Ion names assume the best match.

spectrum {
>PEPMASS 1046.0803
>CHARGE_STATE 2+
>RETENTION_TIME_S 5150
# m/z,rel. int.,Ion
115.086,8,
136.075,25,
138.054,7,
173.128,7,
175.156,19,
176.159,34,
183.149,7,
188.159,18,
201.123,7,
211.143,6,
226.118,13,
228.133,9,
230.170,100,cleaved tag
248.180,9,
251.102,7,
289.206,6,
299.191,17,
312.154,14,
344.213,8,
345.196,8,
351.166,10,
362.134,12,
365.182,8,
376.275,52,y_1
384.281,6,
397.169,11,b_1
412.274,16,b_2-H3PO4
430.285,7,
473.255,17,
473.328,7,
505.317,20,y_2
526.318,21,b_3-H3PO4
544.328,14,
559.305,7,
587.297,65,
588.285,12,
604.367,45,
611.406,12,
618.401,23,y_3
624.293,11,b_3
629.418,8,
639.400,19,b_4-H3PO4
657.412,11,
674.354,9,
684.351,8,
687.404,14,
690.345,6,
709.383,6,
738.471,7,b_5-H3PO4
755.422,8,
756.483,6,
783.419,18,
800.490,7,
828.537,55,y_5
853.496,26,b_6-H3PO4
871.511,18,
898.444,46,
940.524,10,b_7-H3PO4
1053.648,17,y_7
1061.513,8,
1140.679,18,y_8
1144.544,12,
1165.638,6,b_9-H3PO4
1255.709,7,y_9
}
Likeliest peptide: (tmt)-S(ph)LNLVDSPQPLLEK(tmt), 99%
Precursor error: +1.4 ppm | Backbone bonds with an ion: 9 of 13 | From protein: Phosphorylase b kinase regulatory subunit alpha, liver isoform (PHKA2, P46019) | Taxon: Homo sapiens | Neutral mass: 2090.146 Da | Residues the ladder does not order: L2-N3, L4-V5, P8-Q9, P10-L11

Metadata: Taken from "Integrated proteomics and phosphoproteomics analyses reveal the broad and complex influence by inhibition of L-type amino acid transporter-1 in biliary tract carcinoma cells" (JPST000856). Sample organism: Homo sapiens. Digestion: trypsin. MS instrument: Q Exactive.